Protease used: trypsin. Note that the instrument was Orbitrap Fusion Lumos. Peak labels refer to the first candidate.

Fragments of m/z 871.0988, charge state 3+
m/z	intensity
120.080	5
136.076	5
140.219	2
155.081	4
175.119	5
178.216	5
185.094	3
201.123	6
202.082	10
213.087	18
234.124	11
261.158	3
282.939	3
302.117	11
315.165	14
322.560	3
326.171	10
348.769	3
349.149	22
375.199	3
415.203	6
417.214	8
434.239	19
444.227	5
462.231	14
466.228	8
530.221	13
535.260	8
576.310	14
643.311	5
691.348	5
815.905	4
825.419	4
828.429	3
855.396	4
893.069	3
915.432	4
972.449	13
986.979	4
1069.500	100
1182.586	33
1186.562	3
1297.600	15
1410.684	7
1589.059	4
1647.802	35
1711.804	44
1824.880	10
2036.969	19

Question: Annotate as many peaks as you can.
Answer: [(120.080, "imm. F"), (155.081, "internal-PG"), (175.119, "y_1"), (201.123, "b_2"), (202.082, "internal-SN"), (213.087, "internal-PD"), (261.158, "internal-FL"), (302.117, "internal-PGM[Oxidation]"), (315.165, "b_3"), (326.171, "internal-LPD"), (349.149, "internal-SNF"), (375.199, "internal-NFL"), (415.203, "internal-LPGM[Oxidation]"), (434.239, "a_4"), (444.227, "b_4-H2O"), (462.231, "b_4"), (535.260, "y_10(2+)"), (576.310, "y_5"), (643.311, "internal-PGM[Oxidation]IDL"), (915.432, "y_8"), (972.449, "y_9"), (1069.500, "y_10"), (1182.586, "y_11"), (1297.600, "y_12"), (1410.684, "y_13"), (1647.802, "y_16-CH4SO"), (1711.804, "y_16"), (1824.880, "y_17"), (2036.969, "y_19")]

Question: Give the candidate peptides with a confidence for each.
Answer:
- LSNFLPDLPGM[Oxidation]IDLPGSHDNSSLR | secure

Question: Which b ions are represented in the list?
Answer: b2, b3 and b4.

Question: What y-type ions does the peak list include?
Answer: y1, y5, y8, y9, y10, y11, y12, y13, y16, y17 and y19.